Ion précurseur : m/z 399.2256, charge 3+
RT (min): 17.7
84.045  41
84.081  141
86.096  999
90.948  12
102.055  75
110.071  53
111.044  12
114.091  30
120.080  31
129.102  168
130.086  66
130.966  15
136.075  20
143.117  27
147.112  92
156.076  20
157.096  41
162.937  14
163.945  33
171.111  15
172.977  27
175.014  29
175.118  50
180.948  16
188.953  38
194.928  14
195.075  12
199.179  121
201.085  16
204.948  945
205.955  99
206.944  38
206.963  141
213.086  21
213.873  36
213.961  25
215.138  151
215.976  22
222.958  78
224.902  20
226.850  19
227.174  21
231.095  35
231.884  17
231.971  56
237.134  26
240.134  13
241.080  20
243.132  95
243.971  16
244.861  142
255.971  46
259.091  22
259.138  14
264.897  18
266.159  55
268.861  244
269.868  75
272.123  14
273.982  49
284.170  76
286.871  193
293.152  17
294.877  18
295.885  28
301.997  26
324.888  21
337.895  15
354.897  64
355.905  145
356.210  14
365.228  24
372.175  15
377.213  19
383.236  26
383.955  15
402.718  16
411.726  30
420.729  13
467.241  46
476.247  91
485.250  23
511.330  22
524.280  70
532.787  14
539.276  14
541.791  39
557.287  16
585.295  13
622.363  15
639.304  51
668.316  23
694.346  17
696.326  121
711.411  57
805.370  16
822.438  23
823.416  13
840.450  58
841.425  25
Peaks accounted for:
mz,ion
147.112,y1 +K
284.170,y2 +H
383.236,y3 +V
511.330,y4 +K
711.411,y6 +AE
356.210,y6^2
840.450,y7 +E
420.729,y7^2
485.250,y8^2 +E
541.791,y9^2 +L
227.174,b2 +IL
129.102,y1-H2O
130.086,y1-NH3
266.159,y2-H2O
365.228,y3-H2O
622.363,y5-H2O
822.438,y7-H2O
411.726,y7-H2O^2
476.247,y8-H2O^2
532.787,y9-H2O^2
199.179,a2
372.175,LEE internal
84.045,imm(E-H2O)
84.081,imm(K-NH3)
86.096,imm(L/I)
102.055,imm(E)
110.071,imm(H)
Leading candidate: ILEEAEKVHK, 99%
Modified residues: none; Monoisotopic mass: 1194.6608 Da; Precursor error: -4.9 ppm; Intensity explained: 37%; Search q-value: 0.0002; Protein match: Putative Ferredoxin-NADP(+) reductase (NITMOv2_2087, A0A0K2GCC5); Location: 415-424; Residues whose order the peaks leave open: A5-E6
Apparently also in the isolation window: VGDFTTR [z=2] - b2 157.096, y1 175.118, b3 272.123, y3 377.213, y4 524.280, y5 639.304, y6 696.326

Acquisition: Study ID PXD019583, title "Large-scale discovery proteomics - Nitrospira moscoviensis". Species sampled: Nitrospira moscoviensis. Experimental condition: run type: fraction series; strain: M-1; genome: NZ_CP011801.1; material: cells; medium: NOB mineral salts medium with nitrite; setting: membrane bioreactor, steady state; extract: soluble protein fraction, high pH reversed-phase fractionated; fraction: high pH fraction 2. Protease: trypsin. Measurements were performed with Q Exactive as the instrument.